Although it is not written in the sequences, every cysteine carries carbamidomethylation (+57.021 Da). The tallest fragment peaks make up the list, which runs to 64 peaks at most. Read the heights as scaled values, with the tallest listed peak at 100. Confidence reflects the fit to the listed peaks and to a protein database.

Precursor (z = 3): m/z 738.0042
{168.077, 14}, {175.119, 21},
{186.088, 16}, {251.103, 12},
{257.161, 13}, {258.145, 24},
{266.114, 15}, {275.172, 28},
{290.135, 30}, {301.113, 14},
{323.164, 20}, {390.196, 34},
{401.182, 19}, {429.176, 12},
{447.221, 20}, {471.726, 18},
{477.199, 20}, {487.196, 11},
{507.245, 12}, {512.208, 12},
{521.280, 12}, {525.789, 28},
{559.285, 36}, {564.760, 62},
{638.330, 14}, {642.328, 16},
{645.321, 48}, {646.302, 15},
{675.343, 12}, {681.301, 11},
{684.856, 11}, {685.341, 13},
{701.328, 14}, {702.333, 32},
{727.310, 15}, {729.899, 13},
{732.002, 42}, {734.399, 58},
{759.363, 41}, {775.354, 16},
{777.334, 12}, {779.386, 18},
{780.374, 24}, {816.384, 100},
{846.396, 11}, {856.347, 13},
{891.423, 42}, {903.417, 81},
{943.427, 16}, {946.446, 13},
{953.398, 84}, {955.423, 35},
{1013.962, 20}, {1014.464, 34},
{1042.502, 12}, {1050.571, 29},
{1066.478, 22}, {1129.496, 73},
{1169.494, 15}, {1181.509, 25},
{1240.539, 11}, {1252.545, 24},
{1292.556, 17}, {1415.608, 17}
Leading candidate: QGPYTLHYADYSGGGPTGDQK
Assignment confidence: firm
PTMs: none
Matched intensity: 57%
Measured neutral mass: 2210.991 Da
Peak labels: 168.077: b(2)-18, 186.088: b(2), 251.103: int YS, 257.161: y(2)-18, 258.145: y(2)-17, 266.114: b(3)-17, 275.172: y(2), 323.164: y(6)(2+), 390.196: y(3), 429.176: b(4)-17, 447.221: y(4), 471.726: b(8)-18(2+), 487.196: int HYAD, 507.245: b(9)-18(2+), 564.760: b(10)-18(2+), 642.328: b(6)-18, 645.321: y(6), 732.002: p-18(3+), 759.363: y(8), 779.386: b(7)-18, 780.374: b(7)-17, 816.384: y(9), 903.417: y(10), 943.427: b(8)-17, 1013.962: y(19)(2+), 1014.464: b(9)-17, 1066.478: y(11), 1129.496: b(10)-17, 1181.509: y(12), 1252.545: y(13), 1292.556: b(11)-17, 1415.608: y(14)
Another precursor seems to contribute: DGQQFSQELSDKATDPDTAR, 3+, precursor 737.01. Ions: 175.119: y(1), 301.113: b(3), 559.285: y(5), 775.354: y(7), 846.396: y(8)

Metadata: Sample conditions: organism: Synechococcus; treatment: cyanophage infection. enzyme=trypsin. The instrument in this experiment was Q Exactive; ions were fragmented by HCD.